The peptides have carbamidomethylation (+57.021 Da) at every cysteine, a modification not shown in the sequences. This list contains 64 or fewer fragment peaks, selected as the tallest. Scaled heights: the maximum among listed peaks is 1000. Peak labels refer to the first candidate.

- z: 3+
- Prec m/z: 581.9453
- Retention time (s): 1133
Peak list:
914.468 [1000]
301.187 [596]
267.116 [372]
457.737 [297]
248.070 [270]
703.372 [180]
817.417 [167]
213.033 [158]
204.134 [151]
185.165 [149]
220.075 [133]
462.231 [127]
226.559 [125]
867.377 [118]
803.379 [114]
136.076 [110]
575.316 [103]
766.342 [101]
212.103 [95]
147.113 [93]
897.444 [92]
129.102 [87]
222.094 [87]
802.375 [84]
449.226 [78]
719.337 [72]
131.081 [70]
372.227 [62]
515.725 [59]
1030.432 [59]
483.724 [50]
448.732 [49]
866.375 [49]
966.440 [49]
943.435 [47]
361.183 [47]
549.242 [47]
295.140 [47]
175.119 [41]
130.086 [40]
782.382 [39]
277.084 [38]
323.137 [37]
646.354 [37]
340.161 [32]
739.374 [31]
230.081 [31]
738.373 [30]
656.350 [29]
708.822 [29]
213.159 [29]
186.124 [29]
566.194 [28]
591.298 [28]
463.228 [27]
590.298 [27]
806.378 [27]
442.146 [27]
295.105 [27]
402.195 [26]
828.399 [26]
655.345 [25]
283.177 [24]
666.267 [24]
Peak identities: 129.102 = y1-H2O+ | 130.086 = y1-NH3+ | 147.113 = y1+ | 185.165 = a2+ | 213.159 = b2+ | 708.822 = y11++ | 766.342 = y12++ | 806.378 = y6+ | 943.435 = y7+
Best hit: LVDDETKHEELCQK (medium, 70%); else another sequence or form (very low, 30%)
Precursor neutral mass: 1742.814 Da

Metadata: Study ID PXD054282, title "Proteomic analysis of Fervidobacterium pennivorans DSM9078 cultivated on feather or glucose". The specimen is from Fervidobacterium pennivorans DSM 9078. Sample conditions: strain: DSM 9078; genome: CP003260. Digestion: trypsin. Analysis was carried out on Orbitrap Exploris 480.